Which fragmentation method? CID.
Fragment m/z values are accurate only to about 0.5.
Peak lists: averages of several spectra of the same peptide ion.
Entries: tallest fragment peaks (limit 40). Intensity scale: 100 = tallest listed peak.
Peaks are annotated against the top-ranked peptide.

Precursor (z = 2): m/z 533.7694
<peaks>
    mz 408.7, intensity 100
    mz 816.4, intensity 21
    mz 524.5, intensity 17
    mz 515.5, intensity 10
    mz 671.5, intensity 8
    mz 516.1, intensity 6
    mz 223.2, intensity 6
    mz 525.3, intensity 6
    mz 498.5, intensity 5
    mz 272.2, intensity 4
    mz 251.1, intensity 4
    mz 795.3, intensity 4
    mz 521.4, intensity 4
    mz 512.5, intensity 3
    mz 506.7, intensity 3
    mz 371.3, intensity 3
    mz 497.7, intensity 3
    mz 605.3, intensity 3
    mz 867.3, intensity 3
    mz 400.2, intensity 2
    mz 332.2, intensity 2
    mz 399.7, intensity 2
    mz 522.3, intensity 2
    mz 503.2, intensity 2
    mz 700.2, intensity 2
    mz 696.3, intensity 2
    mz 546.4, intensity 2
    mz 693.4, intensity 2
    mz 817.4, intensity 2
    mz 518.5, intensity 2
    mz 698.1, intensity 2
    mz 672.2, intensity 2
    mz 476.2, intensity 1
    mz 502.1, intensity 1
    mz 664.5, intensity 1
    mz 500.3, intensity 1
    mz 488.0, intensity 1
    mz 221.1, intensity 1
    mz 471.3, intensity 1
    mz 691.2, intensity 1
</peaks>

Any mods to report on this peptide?
No reportable modification.

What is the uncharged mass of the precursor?
1065.524 Da. Working: subtract the proton mass 1.00728 from the m/z, then multiply by 2.

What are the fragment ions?
y2	272.2
y3	371.3
y5	605.3
y7	816.4
y7^2	408.7
b2	251.1
b6	696.3
b7	795.3
b5-NH3	516.1
a2	223.2
prec-H2O^2	524.5
y7 isotope	817.4

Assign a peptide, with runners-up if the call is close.
SYPNAYVPR
Conf.: strong

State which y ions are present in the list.
y2, y3, y5 and y7.

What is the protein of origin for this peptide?
PX domain-containing protein C1450.12 (SPCC1450.12, Q9Y7N9), residues 223 to 231.